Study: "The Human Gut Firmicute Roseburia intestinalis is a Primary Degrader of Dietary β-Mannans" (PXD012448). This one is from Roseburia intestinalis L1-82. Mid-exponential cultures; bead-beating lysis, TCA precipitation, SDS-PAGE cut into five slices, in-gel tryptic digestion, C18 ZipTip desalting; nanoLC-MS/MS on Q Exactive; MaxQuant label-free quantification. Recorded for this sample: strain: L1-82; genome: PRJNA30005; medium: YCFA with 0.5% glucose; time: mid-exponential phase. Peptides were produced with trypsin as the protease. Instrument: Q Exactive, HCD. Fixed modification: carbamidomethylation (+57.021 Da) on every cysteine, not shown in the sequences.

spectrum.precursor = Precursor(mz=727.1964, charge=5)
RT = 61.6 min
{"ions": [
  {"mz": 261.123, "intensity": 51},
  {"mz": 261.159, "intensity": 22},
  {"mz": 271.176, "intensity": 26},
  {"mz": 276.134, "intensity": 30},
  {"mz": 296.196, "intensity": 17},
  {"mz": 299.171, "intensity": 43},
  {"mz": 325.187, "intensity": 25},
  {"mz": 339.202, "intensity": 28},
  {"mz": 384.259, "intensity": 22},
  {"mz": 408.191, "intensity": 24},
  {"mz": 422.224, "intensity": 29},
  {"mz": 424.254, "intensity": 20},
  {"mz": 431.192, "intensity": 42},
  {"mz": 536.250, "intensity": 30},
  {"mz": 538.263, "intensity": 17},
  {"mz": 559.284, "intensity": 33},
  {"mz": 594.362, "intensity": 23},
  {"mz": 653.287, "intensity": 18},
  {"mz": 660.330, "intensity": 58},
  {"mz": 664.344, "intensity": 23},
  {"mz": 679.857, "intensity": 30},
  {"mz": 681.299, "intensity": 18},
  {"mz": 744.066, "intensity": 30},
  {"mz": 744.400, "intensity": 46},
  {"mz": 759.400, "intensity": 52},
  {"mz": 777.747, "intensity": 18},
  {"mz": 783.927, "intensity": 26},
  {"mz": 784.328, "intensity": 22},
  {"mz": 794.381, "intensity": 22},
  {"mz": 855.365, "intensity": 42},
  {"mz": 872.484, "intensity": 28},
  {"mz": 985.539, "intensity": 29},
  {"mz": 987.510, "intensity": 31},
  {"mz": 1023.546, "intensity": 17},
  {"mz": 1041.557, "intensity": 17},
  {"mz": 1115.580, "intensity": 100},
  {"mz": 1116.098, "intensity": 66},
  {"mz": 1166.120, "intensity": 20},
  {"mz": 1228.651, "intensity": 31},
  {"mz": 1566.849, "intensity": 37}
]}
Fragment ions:
422.224 y4
559.284 y5 +H
660.330 y6 +T
759.400 y7 +V
872.484 y8 +I
987.510 y9 +D
1228.651 y12 +LGA
1566.849 y15 +PLQ
783.927 y15^2+
985.539 y18^2+ +FQK
744.066 y20^3+ +PY
1166.120 y21^2+ +T
777.747 y21^3+
299.171 b4
1041.557 b11
594.362 b7-H2O
1023.546 b11-H2O
271.176 a4
261.123 int PY
261.159 int FL
276.134 int FQ
339.202 int PLQ
408.191 int PYF
536.250 int PYFQ
664.344 int PYFQK
744.400 y20^3+ iso1
First choice: GIGALTVVDNTFLTPYFQKPLQLGADIVTHSSTK - fairly high
Modifications: none | Molecular formula: C166H263N41O50 | Calculated monoisotopic mass: 3630.9297 Da | Precursor mass error: +4.4 ppm | Bond coverage: 13 of 33 | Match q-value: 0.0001 | From protein: Cys/Met metabolism PLP-dependent enzyme (mccB, C7GD73) | Position in protein: 177-210 | Taxon: Roseburia intestinalis | Order taken from the database: G1-A4, L5-T11, F12-L13, P15-Y16, F17-K19, P20-Q22, L23-A25, S31-K34